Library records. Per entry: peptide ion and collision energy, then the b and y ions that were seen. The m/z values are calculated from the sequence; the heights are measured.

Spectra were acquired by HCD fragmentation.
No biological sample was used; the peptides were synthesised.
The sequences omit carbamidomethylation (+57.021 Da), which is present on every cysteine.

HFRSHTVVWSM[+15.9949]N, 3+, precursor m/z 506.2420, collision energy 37
133.061(58%) y1;
280.096(12%) y2;
333.167(12%) b5++;
383.691(72%) b6++;
433.225(100%) b7++;
441.236(3%) b3;
482.759(52%) b8++;
619.315(23%) b10++;
665.327(13%) b5;
766.374(4%) b6;
865.443(20%) b7;
964.511(16%) b8

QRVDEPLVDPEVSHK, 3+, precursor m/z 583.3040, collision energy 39
147.113(23%) y1;
250.135(2%) b4++;
284.172(22%) y2;
285.167(7%) b2;
314.656(5%) b5++;
348.687(16%) y6++;
363.182(21%) b6++;
371.204(28%) y3;
384.235(4%) b3;
406.201(1%) y7++;
470.272(17%) y4;
499.262(50%) b4;
599.315(10%) y5;
628.305(100%) b5;
696.367(63%) y6;
725.358(9%) b6;
732.372(1%) y13++;
838.442(41%) b7;
910.463(9%) y8;
937.510(3%) b8;
1023.547(2%) y9;
1052.537(7%) b9

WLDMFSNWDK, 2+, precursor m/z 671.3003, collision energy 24
147.113(3%) y1;
262.140(3%) y2;
300.171(25%) b2;
415.198(13%) b3;
448.219(2%) y3;
546.238(3%) b4;
562.262(4%) y4;
578.261(1%) y9++;
649.294(13%) y5;
693.307(3%) b5;
796.362(21%) y6;
894.381(1%) b7;
927.403(15%) y7;
1042.430(100%) y8;
1155.514(16%) y9;
1195.488(1%) b9

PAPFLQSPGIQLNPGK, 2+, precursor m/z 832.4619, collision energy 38
147.113(14%) y1;
169.097(32%) b2;
204.134(28%) y2;
266.150(11%) b3;
301.187(100%) y3;
413.218(16%) b4;
415.230(27%) y4;
462.269(4%) y9++;
526.302(8%) b5;
528.314(12%) y5;
626.356(1%) y12++;
654.361(5%) b6;
656.373(8%) y6;
741.393(4%) b7;
769.457(2%) y7;
826.478(5%) y8;
838.446(3%) b8;
895.467(3%) b9;
923.531(33%) y9;
1008.551(2%) b10;
1010.563(17%) y10;
1136.610(2%) b11;
1138.621(5%) y11;
1251.706(6%) y12

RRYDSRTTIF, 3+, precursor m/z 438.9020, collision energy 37
157.108(17%) b2++;
166.086(76%) y1;
238.640(3%) b3++;
279.170(2%) y2;
296.154(100%) b4++;
313.210(6%) b2;
339.670(4%) b5++;
417.720(4%) b6++;
468.244(3%) b7++;
501.748(21%) y8++;
518.768(12%) b8++;
591.300(9%) b4;
678.332(4%) b5;
724.399(35%) y6;
839.426(3%) y7;
1002.489(6%) y8

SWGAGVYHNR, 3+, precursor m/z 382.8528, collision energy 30
175.119(18%) y1;
213.614(12%) y3++;
274.119(14%) b2;
289.162(20%) y2;
295.146(26%) y4++;
331.140(1%) b3;
344.680(6%) y5++;
373.191(27%) y6++;
408.709(11%) y7++;
426.221(51%) y3;
437.220(17%) y8++;
589.284(100%) y4;
688.353(9%) y5;
745.374(35%) y6;
816.411(2%) y7;
873.433(4%) y8